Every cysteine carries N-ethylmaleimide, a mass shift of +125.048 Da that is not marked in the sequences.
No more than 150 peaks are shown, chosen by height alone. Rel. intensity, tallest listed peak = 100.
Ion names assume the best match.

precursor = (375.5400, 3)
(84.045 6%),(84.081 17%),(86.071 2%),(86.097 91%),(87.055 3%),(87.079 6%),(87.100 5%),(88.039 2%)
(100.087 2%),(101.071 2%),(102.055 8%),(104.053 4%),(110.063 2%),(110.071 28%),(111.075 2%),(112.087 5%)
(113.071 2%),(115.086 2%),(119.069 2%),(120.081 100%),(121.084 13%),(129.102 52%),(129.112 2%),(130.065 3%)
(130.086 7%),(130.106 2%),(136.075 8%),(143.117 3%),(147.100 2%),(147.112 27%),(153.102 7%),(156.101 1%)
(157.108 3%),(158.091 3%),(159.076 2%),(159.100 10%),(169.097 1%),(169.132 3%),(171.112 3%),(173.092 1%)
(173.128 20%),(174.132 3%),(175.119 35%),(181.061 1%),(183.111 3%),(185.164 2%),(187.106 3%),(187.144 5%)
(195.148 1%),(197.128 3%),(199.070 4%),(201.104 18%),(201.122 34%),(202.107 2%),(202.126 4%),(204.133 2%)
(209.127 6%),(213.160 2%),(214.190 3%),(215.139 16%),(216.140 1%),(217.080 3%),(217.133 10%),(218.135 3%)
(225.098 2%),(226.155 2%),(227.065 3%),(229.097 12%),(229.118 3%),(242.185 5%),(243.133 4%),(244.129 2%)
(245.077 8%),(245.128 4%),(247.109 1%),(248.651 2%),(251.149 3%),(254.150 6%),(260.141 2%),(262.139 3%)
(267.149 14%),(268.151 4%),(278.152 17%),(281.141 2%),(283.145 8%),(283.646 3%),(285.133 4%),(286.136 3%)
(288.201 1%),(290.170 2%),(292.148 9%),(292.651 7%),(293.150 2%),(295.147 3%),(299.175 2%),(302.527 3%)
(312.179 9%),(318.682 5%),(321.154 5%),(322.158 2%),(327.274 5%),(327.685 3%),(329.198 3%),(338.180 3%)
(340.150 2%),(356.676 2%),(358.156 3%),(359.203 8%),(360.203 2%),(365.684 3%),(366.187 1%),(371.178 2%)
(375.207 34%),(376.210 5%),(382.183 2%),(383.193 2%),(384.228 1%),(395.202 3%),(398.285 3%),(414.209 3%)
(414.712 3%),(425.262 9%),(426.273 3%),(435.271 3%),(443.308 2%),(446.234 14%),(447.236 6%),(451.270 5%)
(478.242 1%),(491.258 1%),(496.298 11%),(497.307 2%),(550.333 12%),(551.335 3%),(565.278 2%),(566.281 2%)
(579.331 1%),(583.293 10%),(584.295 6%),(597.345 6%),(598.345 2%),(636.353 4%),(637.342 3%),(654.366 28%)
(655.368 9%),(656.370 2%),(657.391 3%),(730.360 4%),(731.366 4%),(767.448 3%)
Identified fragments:
84.045	E-H2O immonium
86.097	L/I immonium
87.100	L/I immonium+i
88.039	D immonium
102.055	E immonium
110.071	H immonium
111.075	H immonium+i
112.087	R-NH3 immonium
129.112	R immonium
157.108	y1-H2O
158.091	y1-NH3
175.119	y1
215.139	a2
216.140	a2+i
243.133	b2
248.651	y4²⁺
286.136	internal-DLG
290.170	y5-H2O²⁺
295.147	y2-NH3
299.175	y5²⁺
312.179	y2
318.682	y6-H2O²⁺
327.685	y6²⁺
340.150	b3-H2O
358.156	b3
384.228	y7²⁺
425.262	y3
496.298	y4
579.331	y5-H2O
597.345	y5
598.345	y5+i
636.353	y6-H2O
637.342	y6-NH3
654.366	y6
655.368	y6+i
656.370	y6+2i
767.448	y7
Likeliest peptide: LEDLGTALHR 0.99
Mods: none | Elemental formula: C48H81N15O16 | Monoisotopic mass: 1123.5986 Da | Share of listed intensity explained: 31% | Backbone bonds with an ion: 8 of 9 | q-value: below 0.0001 | Stretches of unproven order: L1-E2

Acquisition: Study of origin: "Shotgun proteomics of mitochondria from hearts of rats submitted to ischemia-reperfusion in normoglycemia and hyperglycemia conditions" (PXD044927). Species of origin: Rattus norvegicus. Study of how hyperglycemia affects heart sensitivity to ischemia-reperfusion. Isolated rat hearts were perfused ex vivo with normoglycemic or hyperglycemic Krebs-Henseleit buffer and submitted to ischemia-reperfusion, and cardiac mitochondria were analysed by label-free shotgun proteomics. Recorded for this sample: material: cardiac mitochondria; treatment: ex vivo ischemia-reperfusion; medium: hyperglycemic Krebs-Henseleit buffer. The protease here was trypsin. MS instrument: Q Exactive HF.